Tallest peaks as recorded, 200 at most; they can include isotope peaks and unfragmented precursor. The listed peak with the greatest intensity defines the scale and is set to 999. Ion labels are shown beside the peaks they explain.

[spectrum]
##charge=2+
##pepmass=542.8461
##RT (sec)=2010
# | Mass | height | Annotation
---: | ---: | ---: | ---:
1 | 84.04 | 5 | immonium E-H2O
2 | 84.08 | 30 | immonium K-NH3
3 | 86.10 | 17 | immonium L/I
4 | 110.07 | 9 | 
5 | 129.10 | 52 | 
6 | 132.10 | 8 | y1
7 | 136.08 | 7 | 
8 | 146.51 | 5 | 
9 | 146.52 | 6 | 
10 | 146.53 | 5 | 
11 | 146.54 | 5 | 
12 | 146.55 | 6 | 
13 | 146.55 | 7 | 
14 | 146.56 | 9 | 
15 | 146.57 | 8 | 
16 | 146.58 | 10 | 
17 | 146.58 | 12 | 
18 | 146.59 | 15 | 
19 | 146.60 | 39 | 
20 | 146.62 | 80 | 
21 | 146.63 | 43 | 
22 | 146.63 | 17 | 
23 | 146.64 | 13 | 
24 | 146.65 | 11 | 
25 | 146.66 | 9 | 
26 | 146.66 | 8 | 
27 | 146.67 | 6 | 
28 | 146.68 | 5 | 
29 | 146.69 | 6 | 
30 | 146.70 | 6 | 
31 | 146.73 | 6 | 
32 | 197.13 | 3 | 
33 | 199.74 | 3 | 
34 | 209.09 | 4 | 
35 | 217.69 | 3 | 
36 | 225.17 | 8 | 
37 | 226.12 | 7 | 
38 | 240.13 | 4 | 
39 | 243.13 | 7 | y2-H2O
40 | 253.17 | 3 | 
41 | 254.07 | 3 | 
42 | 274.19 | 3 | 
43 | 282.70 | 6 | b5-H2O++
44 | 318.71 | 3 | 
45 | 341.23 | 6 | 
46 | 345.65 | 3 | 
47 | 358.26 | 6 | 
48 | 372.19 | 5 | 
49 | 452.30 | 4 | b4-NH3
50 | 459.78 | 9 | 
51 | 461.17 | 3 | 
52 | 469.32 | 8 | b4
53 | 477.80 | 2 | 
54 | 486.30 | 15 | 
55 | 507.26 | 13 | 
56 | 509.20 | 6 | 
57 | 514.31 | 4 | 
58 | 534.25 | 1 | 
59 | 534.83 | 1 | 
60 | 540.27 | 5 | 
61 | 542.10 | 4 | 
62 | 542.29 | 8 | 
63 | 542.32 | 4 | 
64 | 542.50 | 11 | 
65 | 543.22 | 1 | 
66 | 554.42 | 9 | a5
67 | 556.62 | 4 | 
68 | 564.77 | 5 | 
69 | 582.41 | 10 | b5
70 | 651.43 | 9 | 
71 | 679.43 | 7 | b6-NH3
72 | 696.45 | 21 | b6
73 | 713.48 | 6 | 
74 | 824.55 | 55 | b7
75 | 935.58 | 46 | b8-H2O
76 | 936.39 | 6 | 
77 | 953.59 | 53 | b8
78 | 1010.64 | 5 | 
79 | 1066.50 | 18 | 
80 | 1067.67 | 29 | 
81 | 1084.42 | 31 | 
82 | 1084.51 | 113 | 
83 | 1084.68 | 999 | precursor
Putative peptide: ALKRINKEL - 0.50; alternatively RLAKLNKEL - 0.40
Measured neutral mass: 1083.678 Da

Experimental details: The sample material stems from Homo sapiens. Sample details: run type: fraction series; strain: SK-N-MC expressing HLA-A*02:01; material: cells; health: Ewing sarcoma; treatment: untreated; extract: HLA class I peptides (bb7.2 immunoprecipitation); fraction: 6. The peptides were measured without protease digestion. Instrument for these spectra: Orbitrap Fusion.